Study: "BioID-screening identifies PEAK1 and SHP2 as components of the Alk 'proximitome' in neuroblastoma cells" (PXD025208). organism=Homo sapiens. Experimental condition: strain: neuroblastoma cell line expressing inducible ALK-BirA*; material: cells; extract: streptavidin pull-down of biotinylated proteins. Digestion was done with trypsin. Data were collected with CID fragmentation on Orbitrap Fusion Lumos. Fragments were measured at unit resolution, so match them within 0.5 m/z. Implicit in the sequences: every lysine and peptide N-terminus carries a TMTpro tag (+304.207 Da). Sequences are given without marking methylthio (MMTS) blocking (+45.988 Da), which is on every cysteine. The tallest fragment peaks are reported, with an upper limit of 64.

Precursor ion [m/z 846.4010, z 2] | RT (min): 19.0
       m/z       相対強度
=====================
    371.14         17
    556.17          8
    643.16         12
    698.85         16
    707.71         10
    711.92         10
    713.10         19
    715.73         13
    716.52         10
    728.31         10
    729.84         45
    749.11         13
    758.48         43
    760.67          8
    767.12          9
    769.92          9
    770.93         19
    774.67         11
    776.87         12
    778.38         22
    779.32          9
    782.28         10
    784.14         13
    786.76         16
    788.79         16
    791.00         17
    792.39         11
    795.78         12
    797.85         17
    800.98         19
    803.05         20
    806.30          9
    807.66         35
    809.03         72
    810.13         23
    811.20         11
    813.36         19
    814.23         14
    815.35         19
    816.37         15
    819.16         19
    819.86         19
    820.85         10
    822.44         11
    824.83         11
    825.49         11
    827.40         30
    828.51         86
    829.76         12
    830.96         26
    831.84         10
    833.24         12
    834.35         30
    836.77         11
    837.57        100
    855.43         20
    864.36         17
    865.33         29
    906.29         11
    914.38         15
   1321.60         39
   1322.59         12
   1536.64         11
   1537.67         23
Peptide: GSGSGQSPSSGQHGTG, almost certain, 99%
Monoisotopic mass: 1690.7831 Da; Precursor mass error: +2.5 ppm; Matched intensity: 36%; Species: Homo sapiens; Measured neutral mass: 1690.787 Da; Cleavage: one end was not made by the enzyme
Peak annotations: 371.14: y_4 | 556.17: y_6 | 643.16: y_7 | 827.40: y_9 | 914.38: y_10 | 778.38: b_6 | 865.33: b_7 | 1321.60: b_12 | 729.84: b_13++ | 758.48: b_14++ | 809.03: b_15++ | 837.57: prec-H2O++ | 779.32: b_6 isotope | 1322.59: b_12 isotope